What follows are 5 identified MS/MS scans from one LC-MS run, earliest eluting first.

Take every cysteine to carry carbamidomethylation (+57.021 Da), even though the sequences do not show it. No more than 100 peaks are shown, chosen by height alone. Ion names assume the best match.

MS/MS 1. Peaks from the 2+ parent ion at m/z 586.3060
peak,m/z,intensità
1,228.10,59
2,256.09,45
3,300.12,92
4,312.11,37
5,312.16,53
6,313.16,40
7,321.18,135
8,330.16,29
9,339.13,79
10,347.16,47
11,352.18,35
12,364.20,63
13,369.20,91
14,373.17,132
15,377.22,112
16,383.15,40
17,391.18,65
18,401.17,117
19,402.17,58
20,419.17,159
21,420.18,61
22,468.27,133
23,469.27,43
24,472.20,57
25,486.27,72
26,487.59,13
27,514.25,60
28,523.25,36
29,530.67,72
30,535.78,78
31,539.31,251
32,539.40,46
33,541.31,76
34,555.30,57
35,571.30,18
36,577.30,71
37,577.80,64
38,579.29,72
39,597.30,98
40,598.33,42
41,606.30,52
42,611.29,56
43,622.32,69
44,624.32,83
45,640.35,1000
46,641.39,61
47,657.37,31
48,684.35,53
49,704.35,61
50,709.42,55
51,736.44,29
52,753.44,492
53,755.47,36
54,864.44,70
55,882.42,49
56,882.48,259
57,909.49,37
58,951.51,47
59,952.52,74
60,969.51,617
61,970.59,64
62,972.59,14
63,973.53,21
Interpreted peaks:
369.20 → y3
468.27 → y4
539.31 → y5
640.35 → y6
753.44 → y7
377.22 → y7++
882.48 → y8
969.51 → y9
535.78 → y10++
419.17 → b4
704.35 → b7
352.18 → y3-NH3
951.51 → y9-H2O
401.17 → b4-H2O
514.25 → b5-H2O
577.30 → precursor-H2O++
402.17 → b4-H2O isotope
469.27 → y4 isotope
577.80 → precursor-H2O++ isotope
Best candidate: TTSEITAVGHR (99%)

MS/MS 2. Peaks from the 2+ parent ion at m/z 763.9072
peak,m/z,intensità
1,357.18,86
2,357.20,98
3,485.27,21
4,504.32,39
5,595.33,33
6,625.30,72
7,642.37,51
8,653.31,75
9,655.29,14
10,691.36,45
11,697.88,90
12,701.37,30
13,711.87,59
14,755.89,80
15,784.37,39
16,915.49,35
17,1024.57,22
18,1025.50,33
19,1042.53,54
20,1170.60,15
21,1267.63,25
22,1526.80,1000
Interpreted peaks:
504.32 → y4
1042.53 → y9
1170.60 → y10
642.37 → y11++
357.18 → b3
485.27 → b4
1267.63 → b11
1025.50 → y9-NH3
697.88 → y12-NH3++
625.30 → b11-H2O++
1526.80 → precursor
Best candidate: DQLKQSAHDLMIK (90%)

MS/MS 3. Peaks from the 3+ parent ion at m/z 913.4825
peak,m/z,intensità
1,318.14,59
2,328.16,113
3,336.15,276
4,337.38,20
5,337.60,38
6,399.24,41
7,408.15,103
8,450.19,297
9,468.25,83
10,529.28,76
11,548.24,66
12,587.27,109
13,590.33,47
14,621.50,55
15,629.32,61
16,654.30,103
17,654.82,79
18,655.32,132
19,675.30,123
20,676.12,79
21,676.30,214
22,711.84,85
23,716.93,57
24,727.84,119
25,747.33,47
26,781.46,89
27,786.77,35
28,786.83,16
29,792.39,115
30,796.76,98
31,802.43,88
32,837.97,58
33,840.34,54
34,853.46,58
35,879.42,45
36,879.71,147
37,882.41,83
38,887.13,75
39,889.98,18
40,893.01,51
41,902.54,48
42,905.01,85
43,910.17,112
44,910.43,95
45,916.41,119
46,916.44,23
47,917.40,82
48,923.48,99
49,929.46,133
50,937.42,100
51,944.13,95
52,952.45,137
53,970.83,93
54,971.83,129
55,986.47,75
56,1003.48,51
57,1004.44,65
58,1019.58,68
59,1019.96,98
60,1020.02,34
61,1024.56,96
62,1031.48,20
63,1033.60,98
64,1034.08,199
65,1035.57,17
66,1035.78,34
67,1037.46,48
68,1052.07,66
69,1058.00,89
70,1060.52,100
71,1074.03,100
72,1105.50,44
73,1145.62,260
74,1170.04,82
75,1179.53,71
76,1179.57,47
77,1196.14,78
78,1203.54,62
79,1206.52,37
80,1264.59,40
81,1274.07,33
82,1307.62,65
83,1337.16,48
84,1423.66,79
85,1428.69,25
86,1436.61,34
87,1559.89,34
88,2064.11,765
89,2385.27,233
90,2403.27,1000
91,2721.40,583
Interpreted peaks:
336.15 → y3
450.19 → y4
675.30 → y6
937.42 → y8
1179.53 → y10
1307.62 → y11
654.30 → y11++
1559.89 → b14
2064.11 → b18
2403.27 → b21
952.45 → y17-NH3++
893.01 → b16-NH3++
2385.27 → b21-H2O
Best candidate: ILRPIPQSALDLNQNKDFPQNPGY (90%)

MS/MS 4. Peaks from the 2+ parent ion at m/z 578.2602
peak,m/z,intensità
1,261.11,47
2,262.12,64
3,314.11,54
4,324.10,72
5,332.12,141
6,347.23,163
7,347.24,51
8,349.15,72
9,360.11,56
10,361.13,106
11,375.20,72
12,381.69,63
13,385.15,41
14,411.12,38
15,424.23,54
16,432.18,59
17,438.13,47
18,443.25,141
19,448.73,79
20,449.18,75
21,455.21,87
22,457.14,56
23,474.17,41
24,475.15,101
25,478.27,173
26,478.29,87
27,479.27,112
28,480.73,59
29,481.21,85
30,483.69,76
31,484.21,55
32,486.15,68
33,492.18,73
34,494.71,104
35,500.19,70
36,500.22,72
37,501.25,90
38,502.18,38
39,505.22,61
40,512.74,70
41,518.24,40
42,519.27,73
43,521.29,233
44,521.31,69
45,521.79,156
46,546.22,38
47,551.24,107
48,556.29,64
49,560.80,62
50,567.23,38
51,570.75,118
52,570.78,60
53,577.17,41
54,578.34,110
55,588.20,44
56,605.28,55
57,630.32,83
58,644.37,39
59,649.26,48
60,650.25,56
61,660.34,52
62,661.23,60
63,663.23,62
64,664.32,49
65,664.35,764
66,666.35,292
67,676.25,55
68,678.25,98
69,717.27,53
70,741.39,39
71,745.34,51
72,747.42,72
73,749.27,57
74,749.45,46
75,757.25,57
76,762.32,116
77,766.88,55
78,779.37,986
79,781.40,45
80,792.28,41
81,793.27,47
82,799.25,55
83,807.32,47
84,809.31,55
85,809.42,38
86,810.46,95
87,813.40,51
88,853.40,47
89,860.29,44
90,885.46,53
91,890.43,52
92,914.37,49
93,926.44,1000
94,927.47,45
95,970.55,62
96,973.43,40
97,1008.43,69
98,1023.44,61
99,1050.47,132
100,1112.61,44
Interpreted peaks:
347.23 → y3
478.27 → y4
664.35 → y5
779.37 → y6
926.44 → y7
492.18 → b4
678.25 → b5
455.21 → y7-NH3++
360.11 → b3-NH3
475.15 → b4-NH3
349.15 → a3
650.25 → a5
262.12 → int(NF)
449.18 → int(FDW)
518.24 → int(WMSL)
479.27 → y4 isotope
Best candidate: DNFDWMSLK (99%)

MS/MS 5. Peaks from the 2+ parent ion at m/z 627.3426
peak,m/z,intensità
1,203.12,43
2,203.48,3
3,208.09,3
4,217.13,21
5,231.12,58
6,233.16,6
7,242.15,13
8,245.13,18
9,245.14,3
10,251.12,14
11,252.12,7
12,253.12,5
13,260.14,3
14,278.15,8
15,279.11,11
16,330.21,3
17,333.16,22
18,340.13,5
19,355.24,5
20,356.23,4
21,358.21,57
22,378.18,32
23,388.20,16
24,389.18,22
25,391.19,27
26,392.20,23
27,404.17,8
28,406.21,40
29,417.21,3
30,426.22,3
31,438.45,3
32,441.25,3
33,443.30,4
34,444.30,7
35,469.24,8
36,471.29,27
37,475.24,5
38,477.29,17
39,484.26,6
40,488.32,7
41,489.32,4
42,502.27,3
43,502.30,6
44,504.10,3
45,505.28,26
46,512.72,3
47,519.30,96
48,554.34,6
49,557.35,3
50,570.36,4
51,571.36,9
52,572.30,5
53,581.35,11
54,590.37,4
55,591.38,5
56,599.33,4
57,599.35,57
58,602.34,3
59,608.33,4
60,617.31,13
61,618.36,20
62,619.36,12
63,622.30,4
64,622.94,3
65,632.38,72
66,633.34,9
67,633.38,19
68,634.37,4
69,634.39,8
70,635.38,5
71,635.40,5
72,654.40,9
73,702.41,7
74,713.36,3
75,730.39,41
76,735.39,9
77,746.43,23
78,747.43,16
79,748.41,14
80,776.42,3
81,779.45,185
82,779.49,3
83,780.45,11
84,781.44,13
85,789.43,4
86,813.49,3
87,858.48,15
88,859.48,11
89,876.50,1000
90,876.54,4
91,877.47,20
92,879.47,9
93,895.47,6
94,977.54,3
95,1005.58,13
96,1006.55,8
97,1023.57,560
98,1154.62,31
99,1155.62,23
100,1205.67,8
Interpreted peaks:
278.15 → y2
406.21 → y3
519.30 → y4
632.38 → y5
779.45 → y6
876.50 → y7
1023.57 → y8
1154.62 → y9
231.12 → b2
378.18 → b3
475.24 → b4
622.30 → b5
735.39 → b6
388.20 → y3-H2O
389.18 → y3-NH3
502.27 → y4-NH3
1006.55 → y8-NH3
203.12 → a2
217.13 → int(FP-CO)
242.15 → int(IQ)
245.13 → int(FP)
251.12 → int(MF-CO)
279.11 → int(MF)
358.21 → int(PFI)
392.20 → int(FPF)
471.29 → int(PFII)
502.30 → int(FIIQ)
505.28 → int(FPFI)
599.35 → int(PFIIQ)
730.39 → int(PFIIQM)
633.38 → y5 isotope
634.39 → y5 2nd isotope
780.45 → y6 isotope
1155.62 → y9 isotope
Best candidate: VMFPFIIQMK (99%)

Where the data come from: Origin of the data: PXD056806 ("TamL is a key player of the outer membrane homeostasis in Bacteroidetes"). The sample derives from Flavobacterium johnsoniae. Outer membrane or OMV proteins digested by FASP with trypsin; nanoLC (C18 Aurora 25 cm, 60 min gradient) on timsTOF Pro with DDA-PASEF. Recorded for this sample: medium: CYE medium. The peptides come from proteins digested with trypsin. Source instrument: timsTOF Pro.